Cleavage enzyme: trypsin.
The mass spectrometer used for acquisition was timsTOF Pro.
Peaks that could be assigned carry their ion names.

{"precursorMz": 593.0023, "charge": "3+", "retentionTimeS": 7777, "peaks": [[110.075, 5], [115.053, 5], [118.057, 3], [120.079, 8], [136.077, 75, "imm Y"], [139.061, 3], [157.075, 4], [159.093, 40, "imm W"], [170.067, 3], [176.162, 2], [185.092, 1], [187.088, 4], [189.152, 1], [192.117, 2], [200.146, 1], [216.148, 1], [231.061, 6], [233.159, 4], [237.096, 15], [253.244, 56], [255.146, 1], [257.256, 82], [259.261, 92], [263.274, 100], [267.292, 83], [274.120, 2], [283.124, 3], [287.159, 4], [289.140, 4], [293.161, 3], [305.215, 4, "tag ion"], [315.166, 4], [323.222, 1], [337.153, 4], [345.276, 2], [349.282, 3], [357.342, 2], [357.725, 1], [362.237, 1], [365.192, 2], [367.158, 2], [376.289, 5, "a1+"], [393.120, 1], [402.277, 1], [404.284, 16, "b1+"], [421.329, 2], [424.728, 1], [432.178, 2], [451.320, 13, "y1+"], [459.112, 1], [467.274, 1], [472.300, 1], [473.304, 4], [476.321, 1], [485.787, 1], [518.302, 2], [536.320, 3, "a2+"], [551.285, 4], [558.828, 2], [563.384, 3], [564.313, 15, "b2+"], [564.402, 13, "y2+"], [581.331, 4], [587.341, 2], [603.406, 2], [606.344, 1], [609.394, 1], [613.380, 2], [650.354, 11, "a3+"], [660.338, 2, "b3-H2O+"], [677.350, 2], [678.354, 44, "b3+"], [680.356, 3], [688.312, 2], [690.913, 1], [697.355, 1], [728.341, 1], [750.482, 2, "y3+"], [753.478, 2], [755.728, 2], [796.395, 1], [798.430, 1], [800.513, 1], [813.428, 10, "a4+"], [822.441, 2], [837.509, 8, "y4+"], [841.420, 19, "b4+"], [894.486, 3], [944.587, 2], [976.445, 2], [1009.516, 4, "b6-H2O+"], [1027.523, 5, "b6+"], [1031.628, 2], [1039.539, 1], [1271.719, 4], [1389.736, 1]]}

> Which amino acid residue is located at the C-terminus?
That is lysine (K).

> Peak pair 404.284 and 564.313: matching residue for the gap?
The observed gap, 160.029, agrees with the residue mass of cysteine (C) with carbamidomethylation, 160.031.

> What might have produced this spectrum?
1. [TMTpro]-VC[Carbamidomethyl]NYVSWIK[TMTpro]	99%

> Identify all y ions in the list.
y1, y2, y3 and y4.

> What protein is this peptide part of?
Serine protease 1 (PRSS1, P00760, Bos taurus), residues 232 to 240.